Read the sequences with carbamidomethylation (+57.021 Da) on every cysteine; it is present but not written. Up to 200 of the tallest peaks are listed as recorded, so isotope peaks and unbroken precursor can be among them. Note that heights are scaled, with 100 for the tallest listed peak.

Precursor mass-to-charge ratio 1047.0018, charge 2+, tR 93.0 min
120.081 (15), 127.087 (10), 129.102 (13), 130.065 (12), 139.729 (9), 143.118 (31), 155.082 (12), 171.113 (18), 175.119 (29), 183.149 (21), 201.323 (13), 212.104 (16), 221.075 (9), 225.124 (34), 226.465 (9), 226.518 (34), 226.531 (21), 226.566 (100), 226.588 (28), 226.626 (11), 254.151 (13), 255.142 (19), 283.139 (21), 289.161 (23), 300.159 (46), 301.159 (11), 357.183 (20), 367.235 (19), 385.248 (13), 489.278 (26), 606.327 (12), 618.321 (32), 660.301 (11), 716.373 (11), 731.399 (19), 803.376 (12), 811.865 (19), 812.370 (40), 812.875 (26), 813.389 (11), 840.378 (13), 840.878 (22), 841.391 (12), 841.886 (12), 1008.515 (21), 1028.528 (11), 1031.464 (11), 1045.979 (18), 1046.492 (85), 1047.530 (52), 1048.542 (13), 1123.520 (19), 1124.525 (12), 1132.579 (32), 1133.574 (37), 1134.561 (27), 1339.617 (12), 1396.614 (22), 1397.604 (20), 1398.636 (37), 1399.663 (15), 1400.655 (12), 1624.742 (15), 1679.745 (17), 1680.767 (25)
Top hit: ELGIGPGAGW[Dioxidation]DNYIESINR
Conf.: strong
Modified residues: dioxidation on W10
Explained intensity: 34%
Cleavages seen: 11 of 18
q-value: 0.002
Protein: ABC-type dipeptide transport system, periplasmic component (Ferpe_0409, H9UAK6)
Residues: 117-135
Residues the ladder does not order: E1-G3, P6-A8, G9-W10, N12-Y13, S16-I17
Labelled peaks: {"175.119": "y1", "212.104": "int GPG", "225.124": "b2-H2O", "283.139": "int GPGA", "289.161": "y2", "300.159": "b3", "301.159": "b3 13C", "489.278": "y4", "606.327": "b7-H2O", "618.321": "y5", "731.399": "y6", "803.376": "y14-H2O++", "812.370": "y14++", "812.875": "y14++ 13C", "840.878": "y15++", "1008.515": "y8", "1123.520": "y9", "1124.525": "y9 13C", "1398.636": "y11", "1680.767": "y15"}

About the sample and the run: Sample species: Fervidobacterium pennivorans DSM 9078. Digestion of the proteins employed trypsin. Acquisition was done on Orbitrap Exploris 480.